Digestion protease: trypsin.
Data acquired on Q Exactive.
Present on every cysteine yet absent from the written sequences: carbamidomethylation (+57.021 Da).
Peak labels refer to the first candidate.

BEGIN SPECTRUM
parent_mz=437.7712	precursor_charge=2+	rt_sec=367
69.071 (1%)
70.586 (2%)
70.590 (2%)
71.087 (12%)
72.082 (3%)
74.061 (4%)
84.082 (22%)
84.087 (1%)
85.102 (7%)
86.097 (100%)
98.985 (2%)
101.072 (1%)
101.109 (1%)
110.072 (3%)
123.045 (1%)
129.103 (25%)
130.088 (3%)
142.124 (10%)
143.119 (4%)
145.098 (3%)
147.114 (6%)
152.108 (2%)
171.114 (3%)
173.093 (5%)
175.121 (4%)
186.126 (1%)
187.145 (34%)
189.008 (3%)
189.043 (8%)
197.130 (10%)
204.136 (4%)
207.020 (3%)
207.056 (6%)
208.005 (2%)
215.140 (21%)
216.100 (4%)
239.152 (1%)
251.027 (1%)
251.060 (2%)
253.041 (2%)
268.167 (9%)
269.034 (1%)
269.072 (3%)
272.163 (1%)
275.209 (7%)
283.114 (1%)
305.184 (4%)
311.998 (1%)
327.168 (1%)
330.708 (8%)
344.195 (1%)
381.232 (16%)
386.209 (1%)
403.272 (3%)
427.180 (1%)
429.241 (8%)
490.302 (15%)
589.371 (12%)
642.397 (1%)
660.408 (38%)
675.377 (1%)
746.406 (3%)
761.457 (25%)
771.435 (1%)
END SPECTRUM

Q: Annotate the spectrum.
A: 86.097 imm L/I, 660.408 y6, 187.145 a2, 761.457 y7, 129.103 y1-H2O, 84.082 imm K-NH3, 215.140 b2, 381.232 y7++, 490.302 y4, 589.371 y5, 197.130 b2-H2O, 268.167 b3-H2O, 330.708 y6++, 275.209 y2, 147.114 y1, 173.093 TA internal, 143.119 AV-CO internal, 74.061 imm T, 216.100 SQ internal, 130.088 y1-NH3, 171.114 AV internal, 145.098 TA-CO internal, 72.082 imm V, 403.272 y3, 344.195 SQK internal, 642.397 y6-H2O, 386.209 AVSQ internal, 101.109 imm K, 101.072 imm Q, 272.163 TAV internal

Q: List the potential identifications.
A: ITAVSQKK
Conf.: 99%

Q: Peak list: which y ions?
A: y1, y2, y3, y4, y5, y6 and y7.

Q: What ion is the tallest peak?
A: m/z: 86.097 | Ion: imm L/I | Description: the immonium ion of leucine or isoleucine

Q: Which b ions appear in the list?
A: b2.

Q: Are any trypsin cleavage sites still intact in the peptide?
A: Yes: after K7 (1 in all).